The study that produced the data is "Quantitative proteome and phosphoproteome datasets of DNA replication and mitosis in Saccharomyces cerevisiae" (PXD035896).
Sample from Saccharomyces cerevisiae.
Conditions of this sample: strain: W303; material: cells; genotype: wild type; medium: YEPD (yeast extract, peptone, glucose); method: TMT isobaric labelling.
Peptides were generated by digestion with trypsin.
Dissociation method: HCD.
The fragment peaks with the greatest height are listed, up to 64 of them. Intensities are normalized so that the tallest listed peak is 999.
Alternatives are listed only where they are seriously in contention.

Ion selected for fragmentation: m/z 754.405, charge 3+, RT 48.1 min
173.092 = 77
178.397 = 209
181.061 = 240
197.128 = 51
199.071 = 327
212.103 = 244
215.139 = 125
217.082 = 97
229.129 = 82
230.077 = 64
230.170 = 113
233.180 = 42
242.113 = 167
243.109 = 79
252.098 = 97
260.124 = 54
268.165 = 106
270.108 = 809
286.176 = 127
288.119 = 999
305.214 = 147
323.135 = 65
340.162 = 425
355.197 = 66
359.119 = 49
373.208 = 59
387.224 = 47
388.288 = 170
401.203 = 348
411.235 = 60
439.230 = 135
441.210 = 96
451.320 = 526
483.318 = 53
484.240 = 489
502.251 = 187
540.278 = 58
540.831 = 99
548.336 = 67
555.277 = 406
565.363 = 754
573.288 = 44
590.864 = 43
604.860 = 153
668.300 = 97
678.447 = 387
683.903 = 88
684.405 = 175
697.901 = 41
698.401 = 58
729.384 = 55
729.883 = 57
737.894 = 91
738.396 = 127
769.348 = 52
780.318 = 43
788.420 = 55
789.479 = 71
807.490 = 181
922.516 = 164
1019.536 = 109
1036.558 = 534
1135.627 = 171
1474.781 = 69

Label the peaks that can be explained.
- 173.092: internal TA
- 197.128: internal IT-H2O
- 199.071: b2-H2O
- 212.103: internal PN
- 215.139: internal IT
- 217.082: b2
- 230.077: internal ND
- 243.109: internal NQ
- 260.124: a3
- 268.165: internal AIT-H2O
- 270.108: b3-H2O
- 286.176: internal AIT
- 288.119: b3
- 305.214: tag ion
- 340.162: internal PNQ
- 359.119: internal NDE
- 373.208: a4
- 387.224: internal TALT
- 401.203: b4
- 439.230: internal PNQV
- 441.210: internal TPNQ
- 451.320: y1
- 484.240: b5-H2O
- 502.251: b5
- 548.336: y2-NH3
- 555.277: b6-H2O
- 565.363: y2
- 573.288: b6
- 668.300: internal PNQVND
- 678.447: y3
- 729.384: y10-NH3++
- 729.883: y10-NH3++ M+1
- 737.894: y10++
- 738.396: y10++ M+1
- 788.420: y11++
- 789.479: y4-H2O
- 807.490: y4
- 922.516: y5
- 1019.536: y6-NH3
- 1036.558: y6
- 1135.627: y7
- 1474.781: y10

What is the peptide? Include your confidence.
(+42.01)-SSAITALTPNQVNDELNK(+304.21) (99%)

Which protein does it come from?
V-type proton ATPase subunit E (VMA4, P22203), residues 2 to 19.